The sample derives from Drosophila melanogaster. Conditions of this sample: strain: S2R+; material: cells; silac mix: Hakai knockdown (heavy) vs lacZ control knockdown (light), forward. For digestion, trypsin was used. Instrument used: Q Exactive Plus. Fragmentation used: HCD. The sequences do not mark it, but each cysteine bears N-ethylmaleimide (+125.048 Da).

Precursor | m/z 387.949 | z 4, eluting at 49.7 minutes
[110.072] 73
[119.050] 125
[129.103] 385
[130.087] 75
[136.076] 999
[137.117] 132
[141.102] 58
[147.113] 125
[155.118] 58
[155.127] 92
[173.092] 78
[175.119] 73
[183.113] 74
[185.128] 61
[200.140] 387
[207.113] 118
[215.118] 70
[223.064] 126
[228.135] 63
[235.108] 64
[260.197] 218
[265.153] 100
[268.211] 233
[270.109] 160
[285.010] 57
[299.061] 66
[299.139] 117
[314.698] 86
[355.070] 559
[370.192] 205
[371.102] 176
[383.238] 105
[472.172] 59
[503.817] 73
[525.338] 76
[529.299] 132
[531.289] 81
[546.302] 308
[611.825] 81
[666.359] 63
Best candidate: YYAEDKLHPGDLK (probable, 90%)
Molecular formula: C71H105N17O22
Explained intensity: 41%
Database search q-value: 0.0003
Protein match: Tyrosine--tRNA ligase (TyrRS, Q9VV60)
Taxon: Drosophila melanogaster
Observed mass: 1547.767 Da
Order taken from the database: A3-L7, P9-D11
Identified fragments: immonium H at 110.072, y1-H2O+ at 129.103, y1-NH3+ at 130.087, immonium Y at 136.076, y1+ at 147.113, y2+ at 260.197, y5++ at 265.153, internal PGD at 270.109, a2+ at 299.139, y5+ at 529.299, y11++ at 611.825, y6+ at 666.359